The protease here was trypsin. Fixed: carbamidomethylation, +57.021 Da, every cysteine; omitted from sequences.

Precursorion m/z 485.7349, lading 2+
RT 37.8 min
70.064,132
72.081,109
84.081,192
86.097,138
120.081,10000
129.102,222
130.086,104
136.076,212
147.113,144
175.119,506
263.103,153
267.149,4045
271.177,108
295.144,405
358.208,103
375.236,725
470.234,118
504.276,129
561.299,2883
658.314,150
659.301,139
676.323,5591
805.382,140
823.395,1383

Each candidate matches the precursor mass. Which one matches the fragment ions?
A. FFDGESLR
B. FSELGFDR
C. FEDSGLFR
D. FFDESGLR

Answer: A
Matched b and y fragment ions: 7 for A, 2 for B, 2 for C and 5 for D.

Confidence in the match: near certain
Annotation:
86.10: Imm-L/I
120.08: Imm-F
175.12: y1
263.10: internal FD
267.15: a2
271.18: y2-NH3
295.14: b2
358.21: y3-NH3
375.24: y3
504.28: y4
561.30: y5
658.31: y6-H2O
659.30: y6-NH3
676.32: y6
805.38: y7-H2O
823.40: y7